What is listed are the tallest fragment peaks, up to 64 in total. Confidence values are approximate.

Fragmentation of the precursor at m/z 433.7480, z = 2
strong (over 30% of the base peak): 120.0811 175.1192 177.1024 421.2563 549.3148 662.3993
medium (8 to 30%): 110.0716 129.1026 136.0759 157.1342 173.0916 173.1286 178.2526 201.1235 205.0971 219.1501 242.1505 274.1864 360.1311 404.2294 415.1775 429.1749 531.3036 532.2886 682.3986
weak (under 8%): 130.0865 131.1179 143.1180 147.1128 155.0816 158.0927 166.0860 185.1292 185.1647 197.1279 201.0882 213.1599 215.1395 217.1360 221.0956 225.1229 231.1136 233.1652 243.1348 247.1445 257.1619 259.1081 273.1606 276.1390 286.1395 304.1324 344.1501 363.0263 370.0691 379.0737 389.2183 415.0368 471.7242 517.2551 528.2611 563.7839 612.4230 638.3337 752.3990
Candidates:
#1 GFLQFVR	99%
Elemental formula: C42H63N11O9
Calculated monoisotopic mass: 865.4810 Da
Mass error: +0.5 ppm
Cleavages seen: 5 of 6
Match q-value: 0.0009
Species: Moorella thermoacetica
Observed mass: 865.481 Da
Stretches of unproven order: G1-F2
Assignments:
175.1192 → y1
274.1864 → y2
421.2563 → y3
549.3148 → y4
662.3993 → y5
205.0971 → b2
158.0927 → y1-NH3
257.1619 → y2-NH3
404.2294 → y3-NH3
531.3036 → y4-H2O
532.2886 → y4-NH3
177.1024 → a2
219.1501 → internal-FV-CO
242.1505 → internal-LQ
247.1445 → internal-FV
389.2183 → internal-FLQ
120.0811 → imm(F)

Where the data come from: Biological source: Moorella thermoacetica ATCC 39073. Sample details: strain: ATCC 39073. The digesting enzyme was trypsin. Instrument: Orbitrap Fusion Lumos, HCD.